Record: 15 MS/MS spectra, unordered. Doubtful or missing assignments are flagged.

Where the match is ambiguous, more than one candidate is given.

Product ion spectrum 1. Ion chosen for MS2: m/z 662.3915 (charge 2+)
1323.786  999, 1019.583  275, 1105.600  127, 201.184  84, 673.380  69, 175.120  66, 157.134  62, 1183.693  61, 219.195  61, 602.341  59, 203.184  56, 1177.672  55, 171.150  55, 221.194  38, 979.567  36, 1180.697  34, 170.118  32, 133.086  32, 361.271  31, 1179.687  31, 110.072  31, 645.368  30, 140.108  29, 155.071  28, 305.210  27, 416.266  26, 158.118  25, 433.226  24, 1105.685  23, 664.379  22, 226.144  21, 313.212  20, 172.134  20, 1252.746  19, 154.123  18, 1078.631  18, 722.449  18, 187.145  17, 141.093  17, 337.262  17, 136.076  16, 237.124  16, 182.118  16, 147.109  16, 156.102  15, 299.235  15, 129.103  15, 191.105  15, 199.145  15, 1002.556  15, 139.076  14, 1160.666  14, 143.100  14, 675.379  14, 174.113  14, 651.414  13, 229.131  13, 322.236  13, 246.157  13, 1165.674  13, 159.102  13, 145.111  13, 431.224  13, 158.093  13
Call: AFK(+304.21)AWAVAR, strong, 90%
Theoretical neutral mass: 1322.7766 Da; Mass error: -6.2 ppm; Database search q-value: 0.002; Protein match: Albumin (ALB, P02768); Species: Homo sapiens; Observed mass: 1322.768 Da
Fragment annotation: p (1323.786) | y6 (673.380) | y1 (175.120) | y5 (602.341) | b6 (979.567) | y4 (416.266) | y7 (1105.685) | y8 (1252.746) | b7 (1078.631) | b4 (722.449) | b3 (651.414) | y2-NH3 (229.131) | y2 (246.157) | y1-NH3 (158.093)

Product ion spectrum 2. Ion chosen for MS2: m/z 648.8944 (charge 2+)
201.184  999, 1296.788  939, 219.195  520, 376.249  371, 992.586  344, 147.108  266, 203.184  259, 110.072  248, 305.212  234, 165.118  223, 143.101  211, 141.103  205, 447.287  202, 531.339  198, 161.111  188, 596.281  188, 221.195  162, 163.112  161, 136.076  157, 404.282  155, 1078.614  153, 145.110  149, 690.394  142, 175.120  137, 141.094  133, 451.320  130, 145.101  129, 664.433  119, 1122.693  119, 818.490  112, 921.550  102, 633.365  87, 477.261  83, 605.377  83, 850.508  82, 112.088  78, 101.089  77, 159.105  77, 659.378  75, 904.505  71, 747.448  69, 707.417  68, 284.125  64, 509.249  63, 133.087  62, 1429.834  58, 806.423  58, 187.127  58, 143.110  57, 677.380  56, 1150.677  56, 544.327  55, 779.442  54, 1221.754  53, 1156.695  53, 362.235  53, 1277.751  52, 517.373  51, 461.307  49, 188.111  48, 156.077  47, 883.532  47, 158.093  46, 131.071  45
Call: (+304.21)-AAWGK(+304.21)VG, strong, 85%
Theoretical neutral mass: 1295.7811 Da; Mass error: -5.3 ppm; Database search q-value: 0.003; Observed mass: 1295.774 Da
Fragment annotation: p (1296.788) | b1 (376.249) | whole tag (305.212) | b2 (447.287) | b4 (690.394) | y4 (664.433) | b5 (1122.693) | y6 (921.550) | b3 (633.365) | a3 (605.377) | y5 (850.508) | y6-NH3 (904.505) | b6 (1221.754)

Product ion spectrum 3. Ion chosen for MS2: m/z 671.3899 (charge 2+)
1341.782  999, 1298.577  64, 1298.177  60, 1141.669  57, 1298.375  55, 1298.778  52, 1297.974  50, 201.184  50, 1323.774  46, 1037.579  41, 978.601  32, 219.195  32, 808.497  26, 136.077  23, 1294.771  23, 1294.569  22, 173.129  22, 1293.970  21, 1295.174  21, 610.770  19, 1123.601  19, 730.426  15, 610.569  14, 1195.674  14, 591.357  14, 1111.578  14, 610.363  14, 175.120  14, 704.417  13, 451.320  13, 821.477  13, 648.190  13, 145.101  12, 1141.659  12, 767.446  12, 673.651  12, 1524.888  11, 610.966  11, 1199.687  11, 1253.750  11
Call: SLYGLGGSK(+304.21)R, moderate, 75%
Observed mass: 1340.765 Da
Fragment annotation: p (1341.782) | y7 (978.601) | y5 (808.497) | immonium Y (136.077) | a2 (173.129) | y1 (175.120) | y8 (1141.659)

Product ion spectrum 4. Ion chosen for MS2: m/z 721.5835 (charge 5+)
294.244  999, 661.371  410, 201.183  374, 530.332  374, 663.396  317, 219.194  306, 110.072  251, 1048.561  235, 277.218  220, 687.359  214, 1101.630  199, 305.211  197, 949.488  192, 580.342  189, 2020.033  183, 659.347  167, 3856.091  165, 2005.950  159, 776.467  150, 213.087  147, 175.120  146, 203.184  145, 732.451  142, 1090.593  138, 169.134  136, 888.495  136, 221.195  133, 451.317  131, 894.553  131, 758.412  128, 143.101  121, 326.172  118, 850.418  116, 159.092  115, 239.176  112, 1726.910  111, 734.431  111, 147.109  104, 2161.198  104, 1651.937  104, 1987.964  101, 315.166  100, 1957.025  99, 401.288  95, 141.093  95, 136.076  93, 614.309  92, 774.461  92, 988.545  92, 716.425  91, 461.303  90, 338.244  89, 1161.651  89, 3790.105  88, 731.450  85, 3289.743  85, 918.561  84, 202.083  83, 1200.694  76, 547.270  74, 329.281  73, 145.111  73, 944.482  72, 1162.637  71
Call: NSLFEYQK(+304.21)NNK(+304.21)DSHSLTTNIMEILR, strong, 90%
Theoretical neutral mass: 3602.8976 Da; Mass error: -4.6 ppm; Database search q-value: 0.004; Protein match: Fibrinogen alpha chain (FGA, P02671); Species: Homo sapiens; Observed mass: 3602.881 Da
Fragment annotation: y5 (661.371) | y4 (530.332) | immonium H (110.072) | whole tag (305.211) | y1 (175.120) | y9 (1090.593) | y7 (888.495) | b3 (315.166) | y3 (401.288) | immonium Y (136.076) | y6 (774.461) | y22 (3289.743) | b2 (202.083)

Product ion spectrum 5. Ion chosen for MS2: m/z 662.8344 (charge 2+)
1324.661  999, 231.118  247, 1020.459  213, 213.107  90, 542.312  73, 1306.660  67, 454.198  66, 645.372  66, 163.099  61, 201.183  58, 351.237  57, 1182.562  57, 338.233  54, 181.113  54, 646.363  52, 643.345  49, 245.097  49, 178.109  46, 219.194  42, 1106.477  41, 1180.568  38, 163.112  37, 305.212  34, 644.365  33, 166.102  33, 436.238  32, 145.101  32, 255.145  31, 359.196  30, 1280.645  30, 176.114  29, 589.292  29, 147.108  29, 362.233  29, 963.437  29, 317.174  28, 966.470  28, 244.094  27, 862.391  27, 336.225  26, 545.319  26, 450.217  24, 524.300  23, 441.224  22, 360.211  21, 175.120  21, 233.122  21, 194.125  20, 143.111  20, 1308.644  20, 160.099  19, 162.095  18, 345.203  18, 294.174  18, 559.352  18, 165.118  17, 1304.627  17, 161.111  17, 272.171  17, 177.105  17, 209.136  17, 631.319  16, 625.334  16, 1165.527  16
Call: (+304.21)-GTGSETESPR, strong, 85%
Theoretical neutral mass: 1323.6573 Da; Mass error: -2.3 ppm; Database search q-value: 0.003; Protein match: Fibrinogen alpha chain (FGA, P02671); Species: Homo sapiens; Observed mass: 1323.654 Da
Fragment annotation: p (1324.661) | whole tag (305.212) | y2-NH3 (255.145) | y5 (589.292) | b1 (362.233) | y9 (963.437) | b7 (966.470) | y8 (862.391) | y1 (175.120) | y2 (272.171)

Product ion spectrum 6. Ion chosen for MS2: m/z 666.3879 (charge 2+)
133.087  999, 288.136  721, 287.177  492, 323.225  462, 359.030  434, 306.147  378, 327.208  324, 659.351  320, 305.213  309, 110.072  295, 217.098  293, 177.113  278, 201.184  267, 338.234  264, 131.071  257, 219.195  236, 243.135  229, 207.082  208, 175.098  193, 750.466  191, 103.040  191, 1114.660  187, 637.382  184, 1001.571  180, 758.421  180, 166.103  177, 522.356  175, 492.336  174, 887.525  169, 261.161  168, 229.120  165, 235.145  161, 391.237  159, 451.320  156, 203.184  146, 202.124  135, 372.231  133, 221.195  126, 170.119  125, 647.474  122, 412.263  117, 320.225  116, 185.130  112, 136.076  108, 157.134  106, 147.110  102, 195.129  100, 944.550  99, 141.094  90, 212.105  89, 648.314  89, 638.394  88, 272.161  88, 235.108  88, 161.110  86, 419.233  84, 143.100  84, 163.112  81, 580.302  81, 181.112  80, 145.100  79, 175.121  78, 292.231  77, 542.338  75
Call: (+304.21)-FSVGDAK(+304.21), weak, 40%
Observed mass: 1330.761 Da
Fragment annotation: whole tag (305.213) | y3 (637.382) | y2 (522.356) | y1 (451.320) | b3 (638.394)

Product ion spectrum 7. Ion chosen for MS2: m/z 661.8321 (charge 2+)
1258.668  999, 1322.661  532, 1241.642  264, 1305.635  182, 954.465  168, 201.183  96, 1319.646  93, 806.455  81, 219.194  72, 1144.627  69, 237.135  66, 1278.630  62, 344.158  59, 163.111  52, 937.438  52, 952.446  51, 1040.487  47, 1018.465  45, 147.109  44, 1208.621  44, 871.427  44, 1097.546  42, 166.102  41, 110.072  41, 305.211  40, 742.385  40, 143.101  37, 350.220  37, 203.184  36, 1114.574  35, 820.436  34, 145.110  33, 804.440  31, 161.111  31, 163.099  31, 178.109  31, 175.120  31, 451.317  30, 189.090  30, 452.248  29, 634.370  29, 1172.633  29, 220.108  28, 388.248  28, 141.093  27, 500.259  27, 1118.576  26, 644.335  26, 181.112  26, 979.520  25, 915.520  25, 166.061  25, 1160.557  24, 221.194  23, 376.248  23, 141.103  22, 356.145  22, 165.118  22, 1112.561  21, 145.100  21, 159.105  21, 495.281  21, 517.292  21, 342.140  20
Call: (+304.21)-M(+15.99)ELERPGGN, weak, 40%
Observed mass: 1321.650 Da
Fragment annotation: p (1322.661) | y4 (344.158) | y8 (871.427) | whole tag (305.211) | y7 (742.385) | b1 (452.248) | y5 (500.259) | b5 (979.520) | b5-CH4SO (915.520) | b2-CH4SO (517.292)

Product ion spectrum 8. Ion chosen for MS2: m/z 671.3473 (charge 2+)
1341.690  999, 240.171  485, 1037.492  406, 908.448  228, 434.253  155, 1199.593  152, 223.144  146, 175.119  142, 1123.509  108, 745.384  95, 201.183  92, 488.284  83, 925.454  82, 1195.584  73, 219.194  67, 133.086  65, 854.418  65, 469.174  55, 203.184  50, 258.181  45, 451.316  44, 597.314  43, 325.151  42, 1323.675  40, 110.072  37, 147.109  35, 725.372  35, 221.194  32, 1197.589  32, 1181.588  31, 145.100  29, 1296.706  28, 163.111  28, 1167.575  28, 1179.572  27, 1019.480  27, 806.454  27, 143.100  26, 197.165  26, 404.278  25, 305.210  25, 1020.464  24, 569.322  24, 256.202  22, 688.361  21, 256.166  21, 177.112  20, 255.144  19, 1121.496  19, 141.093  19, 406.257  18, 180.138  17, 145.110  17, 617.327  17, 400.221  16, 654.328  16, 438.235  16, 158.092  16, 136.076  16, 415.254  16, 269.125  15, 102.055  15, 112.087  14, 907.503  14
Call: (+304.21)-EYGAEALER, very strong, 99%
Theoretical neutral mass: 1340.6879 Da; Mass error: -5.8 ppm; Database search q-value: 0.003; Observed mass: 1340.680 Da
Fragment annotation: p (1341.690) | y8 (908.448) | b1 (434.253) | y1 (175.119) | y7 (745.384) | y4 (488.284) | b6 (925.454) | b5 (854.418) | b2 (597.314) | b4 (725.372) | b8 (1167.575) | whole tag (305.210) | a2 (569.322) | y6 (688.361) | a1 (406.257) | y5 (617.327) | y3-NH3 (400.221) | b3 (654.328) | y1-NH3 (158.092) | immonium Y (136.076) | immonium E (102.055) | immonium R-NH3 (112.087)

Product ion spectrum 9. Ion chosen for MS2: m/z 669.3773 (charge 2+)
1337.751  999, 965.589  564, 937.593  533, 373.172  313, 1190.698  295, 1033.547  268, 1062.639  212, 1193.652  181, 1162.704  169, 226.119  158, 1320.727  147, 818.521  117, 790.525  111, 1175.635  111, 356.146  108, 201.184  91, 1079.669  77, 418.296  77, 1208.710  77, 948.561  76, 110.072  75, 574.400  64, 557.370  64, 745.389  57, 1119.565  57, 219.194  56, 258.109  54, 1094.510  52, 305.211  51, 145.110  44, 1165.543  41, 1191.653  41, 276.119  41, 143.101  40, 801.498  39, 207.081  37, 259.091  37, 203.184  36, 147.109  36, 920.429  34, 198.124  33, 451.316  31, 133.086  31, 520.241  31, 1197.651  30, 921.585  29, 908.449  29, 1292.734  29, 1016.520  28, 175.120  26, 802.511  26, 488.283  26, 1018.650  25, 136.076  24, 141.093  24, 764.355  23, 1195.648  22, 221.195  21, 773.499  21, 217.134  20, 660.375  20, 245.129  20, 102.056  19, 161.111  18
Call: (+304.21)-IRPFFPQQ(+0.98), strong, 95%
Theoretical neutral mass: 1336.7446 Da; Mass error: -3.4 ppm; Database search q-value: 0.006; Protein match: Fibrinogen beta chain (FGB, P02675); Species: Homo sapiens; Observed mass: 1336.740 Da
Fragment annotation: p (1337.751) | b5 (965.589) | a5 (937.593) | y3 (373.172) | b7 (1190.698) | b6 (1062.639) | a7 (1162.704) | b4 (818.521) | a4 (790.525) | y3-NH3 (356.146) | b1 (418.296) | b5-NH3 (948.561) | b2 (574.400) | b2-NH3 (557.370) | y2-H2O (258.109) | whole tag (305.211) | y2 (276.119) | b4-NH3 (801.498) | y2-NH3 (259.091) | y4 (520.241) | y6 (764.355) | p-H2O 2+ (660.375)

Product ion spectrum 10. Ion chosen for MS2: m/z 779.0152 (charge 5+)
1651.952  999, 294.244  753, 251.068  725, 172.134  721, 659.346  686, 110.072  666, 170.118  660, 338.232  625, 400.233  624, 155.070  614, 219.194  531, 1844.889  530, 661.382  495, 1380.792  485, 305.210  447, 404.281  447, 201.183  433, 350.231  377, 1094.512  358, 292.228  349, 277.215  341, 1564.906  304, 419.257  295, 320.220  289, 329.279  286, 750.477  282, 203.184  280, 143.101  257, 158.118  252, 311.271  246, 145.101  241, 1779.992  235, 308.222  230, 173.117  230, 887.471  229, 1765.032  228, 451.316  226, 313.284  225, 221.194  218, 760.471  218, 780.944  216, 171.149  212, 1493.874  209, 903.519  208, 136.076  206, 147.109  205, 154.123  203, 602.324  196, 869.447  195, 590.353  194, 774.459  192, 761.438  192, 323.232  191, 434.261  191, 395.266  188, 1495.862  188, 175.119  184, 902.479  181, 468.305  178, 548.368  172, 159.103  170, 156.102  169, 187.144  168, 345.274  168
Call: (+304.21)-VADALTNAVAHVDDM(+15.99)PNALSALSDLHAHK(+304.21)LR isolated at M+1, very weak, 35%; else (+304.21)-VADALTN(+0.98)AVAHVDDM(+15.99)PNALSALSDLHAHK(+304.21)LR, very weak, 35%; else (+304.21)-VADALTNAVAHVDDM(+15.99)PN(+0.98)ALSALSDLHAHK(+304.21)LR, very weak, 15%
Protein match: Hemoglobin subunit alpha (HBA1, P69905); Species: Homo sapiens; Observed mass: 3890.040 Da (M+1 peak)
Fragment annotation for the leading candidate: y12 (1651.952) | immonium H (110.072) | b4 (661.382) | y9 (1380.792) | whole tag (305.210) | b1 (404.281) | y11 (1564.906) | y21 3+ (887.471) | y13 (1765.032) | y10 (1493.874) | b3 (590.353) | b5 (774.459) | y1 (175.119)

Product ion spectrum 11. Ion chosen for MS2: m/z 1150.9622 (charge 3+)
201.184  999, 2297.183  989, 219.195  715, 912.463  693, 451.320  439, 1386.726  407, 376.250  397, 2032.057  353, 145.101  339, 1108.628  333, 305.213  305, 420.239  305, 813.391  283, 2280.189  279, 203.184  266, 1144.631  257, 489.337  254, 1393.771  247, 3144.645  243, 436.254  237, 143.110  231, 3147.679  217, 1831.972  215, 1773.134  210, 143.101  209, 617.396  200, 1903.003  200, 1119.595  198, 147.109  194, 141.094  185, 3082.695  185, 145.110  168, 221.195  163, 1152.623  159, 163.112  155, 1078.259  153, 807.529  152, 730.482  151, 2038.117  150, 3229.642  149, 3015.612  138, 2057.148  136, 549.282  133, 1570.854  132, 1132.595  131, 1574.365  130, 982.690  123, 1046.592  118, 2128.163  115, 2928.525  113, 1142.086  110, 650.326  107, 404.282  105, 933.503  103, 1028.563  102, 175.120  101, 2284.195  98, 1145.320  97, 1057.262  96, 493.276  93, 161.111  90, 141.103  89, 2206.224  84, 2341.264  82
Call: (+304.21)-AIQLTYNPDESSK(+304.21)PNM(+15.99)IDAATLK(+304.21) isolated at M+2, strong, 90%
Theoretical neutral mass: 3447.8687 Da; Protein match: Fibrinogen gamma chain (FGG, P02679); Species: Homo sapiens; Observed mass: 3449.865 Da (M+2 peak)
Fragment annotation: y1 (451.320) | b1 (376.250) | b7 (1108.628) | whole tag (305.213) | p-NH3 3+ (1144.631) | b2 (489.337) | y10 (1393.771) | b3 (617.396) | y5 (807.529) | b4 (730.482) | b13-H2O (2038.117) | b13 2+ (1028.563) | y16 (2341.264)

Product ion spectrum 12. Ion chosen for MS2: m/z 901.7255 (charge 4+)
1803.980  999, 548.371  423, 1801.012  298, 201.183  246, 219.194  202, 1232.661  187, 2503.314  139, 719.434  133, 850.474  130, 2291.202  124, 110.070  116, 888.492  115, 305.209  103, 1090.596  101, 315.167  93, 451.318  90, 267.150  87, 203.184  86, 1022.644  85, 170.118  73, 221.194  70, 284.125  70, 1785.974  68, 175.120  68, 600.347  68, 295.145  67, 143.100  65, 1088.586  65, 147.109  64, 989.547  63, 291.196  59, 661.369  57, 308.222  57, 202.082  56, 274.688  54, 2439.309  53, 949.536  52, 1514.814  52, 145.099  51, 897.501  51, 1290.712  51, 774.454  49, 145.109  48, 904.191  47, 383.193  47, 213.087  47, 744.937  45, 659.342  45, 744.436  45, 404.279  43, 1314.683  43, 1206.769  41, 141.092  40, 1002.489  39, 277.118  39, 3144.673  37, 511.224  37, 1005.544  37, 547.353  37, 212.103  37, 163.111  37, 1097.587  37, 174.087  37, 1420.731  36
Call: NSLFEYQK(+304.21)NNK(+304.21)DSHSLTTNIMEILR, very strong, 99%
Theoretical neutral mass: 3602.8976 Da; Mass error: -6.9 ppm; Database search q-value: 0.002; Protein match: Fibrinogen alpha chain (FGA, P02671); Species: Homo sapiens; Observed mass: 3602.873 Da
Fragment annotation: immonium H (110.070) | y7 (888.492) | y9 (1090.596) | b3 (315.167) | y1 (175.120) | y16 2+ (1088.586) | y8 (989.547) | y5 (661.369) | b2 (202.082) | y13 (1514.814) | y11 (1290.712) | y6 (774.454) | a2 (174.087)

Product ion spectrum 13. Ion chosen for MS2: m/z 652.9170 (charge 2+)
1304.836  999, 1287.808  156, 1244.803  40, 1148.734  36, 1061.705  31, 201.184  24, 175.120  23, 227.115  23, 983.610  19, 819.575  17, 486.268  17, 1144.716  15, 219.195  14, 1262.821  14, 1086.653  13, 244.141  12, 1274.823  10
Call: SRIEVLK(+304.21)R, moderate, 75%
Observed mass: 1303.819 Da
Fragment annotation: p (1304.836) | y6 (1061.705) | y1 (175.120) | b2-NH3 (227.115) | y4 (819.575) | b4 (486.268) | b2 (244.141)

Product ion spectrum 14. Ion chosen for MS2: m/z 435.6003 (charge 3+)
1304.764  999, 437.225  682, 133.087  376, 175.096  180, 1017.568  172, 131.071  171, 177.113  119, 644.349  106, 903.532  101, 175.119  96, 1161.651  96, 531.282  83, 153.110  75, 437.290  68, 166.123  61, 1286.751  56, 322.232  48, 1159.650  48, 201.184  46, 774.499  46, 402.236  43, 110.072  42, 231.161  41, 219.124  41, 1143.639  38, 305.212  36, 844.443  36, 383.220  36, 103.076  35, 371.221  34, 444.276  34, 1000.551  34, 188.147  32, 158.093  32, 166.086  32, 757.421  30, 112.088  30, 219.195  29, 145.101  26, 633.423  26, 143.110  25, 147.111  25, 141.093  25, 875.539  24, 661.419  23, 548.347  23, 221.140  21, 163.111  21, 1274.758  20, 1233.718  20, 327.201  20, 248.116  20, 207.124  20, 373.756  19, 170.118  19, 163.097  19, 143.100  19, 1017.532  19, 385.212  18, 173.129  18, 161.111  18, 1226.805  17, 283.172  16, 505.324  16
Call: (+304.21)-RSILENLR, weak, 60%
Observed mass: 1303.779 Da
Fragment annotation: y1 (175.119) | y4 (531.282) | b4 (774.499) | y3 (402.236) | b1 2+ (231.161) | whole tag (305.212) | b6-NH3 (1000.551) | y1-NH3 (158.093) | a3 (633.423) | b3 (661.419) | b2 (548.347) | y3-NH3 (385.212)

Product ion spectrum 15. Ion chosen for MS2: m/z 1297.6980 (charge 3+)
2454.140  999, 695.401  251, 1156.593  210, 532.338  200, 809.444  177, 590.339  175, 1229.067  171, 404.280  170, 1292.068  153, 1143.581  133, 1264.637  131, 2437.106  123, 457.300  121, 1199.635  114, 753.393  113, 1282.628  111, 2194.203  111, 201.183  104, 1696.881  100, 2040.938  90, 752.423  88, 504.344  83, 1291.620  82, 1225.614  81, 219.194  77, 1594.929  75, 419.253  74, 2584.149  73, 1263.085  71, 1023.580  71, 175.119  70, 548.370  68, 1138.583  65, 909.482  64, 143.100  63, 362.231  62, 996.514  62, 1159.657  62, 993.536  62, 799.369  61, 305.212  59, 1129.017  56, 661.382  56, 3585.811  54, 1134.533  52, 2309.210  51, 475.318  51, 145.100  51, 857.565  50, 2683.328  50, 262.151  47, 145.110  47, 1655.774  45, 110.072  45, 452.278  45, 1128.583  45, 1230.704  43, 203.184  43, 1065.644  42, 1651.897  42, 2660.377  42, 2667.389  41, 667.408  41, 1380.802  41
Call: (+304.21)-VADALTNAVAHVDDM(+15.99)PNALSALSDLHAHK(+304.21)LR isolated at M+1, strong, 85%
Theoretical neutral mass: 3889.0730 Da; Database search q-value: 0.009; Protein match: Hemoglobin subunit alpha (HBA1, P69905); Species: Homo sapiens; Observed mass: 3890.072 Da (M+1 peak)
Fragment annotation: b3 (590.339) | b1 (404.280) | b2-H2O (457.300) | y17 (2194.203) | b14 (1696.881) | y1 (175.119) | b9 (1159.657) | whole tag (305.212) | b4 (661.382) | b29-NH3 (3585.811) | y18 (2309.210) | b2 (475.318) | y4 (857.565) | immonium H (110.072) | b10 (1230.704) | y6 (1065.644) | y21 (2660.377) | y9 (1380.802)

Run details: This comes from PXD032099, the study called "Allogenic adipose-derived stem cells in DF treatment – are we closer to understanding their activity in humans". Sampled organism(s): Homo sapiens. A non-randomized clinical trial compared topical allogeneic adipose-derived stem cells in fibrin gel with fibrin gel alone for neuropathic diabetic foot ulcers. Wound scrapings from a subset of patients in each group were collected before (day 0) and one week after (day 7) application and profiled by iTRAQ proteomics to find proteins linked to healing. Protease: trypsin. Source instrument: Q Exactive. Peaks come from MaxQuant's processed lists, in which most multiply charged fragments are given as 1+.